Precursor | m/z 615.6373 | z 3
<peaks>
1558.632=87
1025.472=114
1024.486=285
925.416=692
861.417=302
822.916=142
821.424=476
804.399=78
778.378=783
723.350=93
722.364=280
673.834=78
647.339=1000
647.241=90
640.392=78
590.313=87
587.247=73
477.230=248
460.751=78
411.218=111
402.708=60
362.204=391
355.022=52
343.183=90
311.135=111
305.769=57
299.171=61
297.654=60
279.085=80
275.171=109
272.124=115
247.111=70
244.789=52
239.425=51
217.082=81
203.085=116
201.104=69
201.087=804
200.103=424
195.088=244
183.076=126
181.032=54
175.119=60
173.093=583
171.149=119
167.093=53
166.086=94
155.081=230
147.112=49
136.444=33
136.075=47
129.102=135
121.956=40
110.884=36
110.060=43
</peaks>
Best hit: GHKAEAQVVM(ox)MGLDSAGK
Probability: 95%
Modifications: oxidation on M10 | Chemical formula: C76H129N23O26S2 | Calculated monoisotopic mass: 1843.8921 Da | Error: -1.1 ppm | Organism: Homo sapiens | Observed mass: 1843.890 Da | Residues whose order the peaks leave open: G1-H2, K3-A6, A16-G17
Assignments: 647.339: y7, 201.087: int. AE, 778.378: y8, 925.416: y9, 173.093: y4-NH3 2+, 821.424: b8, 200.103: int. AQ, 362.204: y4, 861.417: y9-CH4SO, 1024.486: y10, 722.364: b7, 477.230: y5, 195.088: b2, 129.102: y1-H2O, 183.076: int. AE-H2O, 272.124: int. AEA, 411.218: b8 2+, 275.171: y3, 590.313: y6, 279.085: int. M(ox)M, 460.751: b9 2+, 804.399: b8-NH3, 247.111: int. VM(ox), 201.104: int. AQ isotope, 299.171: int. AQV, 297.654: b6 2+, 402.708: b8-NH3 2+, 167.093: a2, 147.112: y1

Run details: Organism: Homo sapiens. The proteins were cleaved with trypsin. The peptide ions were fragmented by HCD.